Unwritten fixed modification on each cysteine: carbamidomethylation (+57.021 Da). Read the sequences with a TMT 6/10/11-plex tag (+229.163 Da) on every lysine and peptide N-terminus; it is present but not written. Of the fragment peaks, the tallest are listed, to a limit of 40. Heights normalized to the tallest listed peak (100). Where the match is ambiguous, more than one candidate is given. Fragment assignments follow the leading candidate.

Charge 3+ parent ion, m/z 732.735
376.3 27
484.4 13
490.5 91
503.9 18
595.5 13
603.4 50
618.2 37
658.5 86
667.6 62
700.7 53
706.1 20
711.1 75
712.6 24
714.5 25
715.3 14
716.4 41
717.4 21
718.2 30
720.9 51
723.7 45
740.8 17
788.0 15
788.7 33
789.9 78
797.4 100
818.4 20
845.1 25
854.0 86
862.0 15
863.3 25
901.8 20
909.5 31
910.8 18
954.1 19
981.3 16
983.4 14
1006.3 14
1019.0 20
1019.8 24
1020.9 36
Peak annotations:
- 376.3: y1
- 490.5: y2
- 603.4: y3
- 716.4: y4
- 667.6: b10++
- 740.8: b11++
- 797.4: b12++
- 854.0: b13++
- 658.5: b10-H2O++
- 788.7: b12-H2O++
- 845.1: b13-H2O++
- 863.3: y13++ or y5
- 717.4: y4 M+1
Best match: ELQSSSEQNTFLINK
Match probability: 0.90
PTMs: only the fixed ones; Molecular formula: C90[13C]8H160N22[15N]2O32; Theoretical neutral mass: 2195.1840 Da; Intensity explained: 47%; Cleavages seen: 5 of 14; Taxon: Homo sapiens; Precursor neutral mass: 2195.183 Da; Residues the ladder does not order: E1-T10

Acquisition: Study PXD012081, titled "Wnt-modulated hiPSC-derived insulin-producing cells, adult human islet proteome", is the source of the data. Sample source (organism): Homo sapiens. The sample: run type: fraction series; material: hiPSC-derived pancreatic endocrine cells and adult pancreatic islets (mixed in TMT pool); extract: basic pH reversed-phase peptide fraction. The digestion used trypsin. Setup: Orbitrap Fusion, CID. Expect fragment mass errors of up to 0.5 m/z.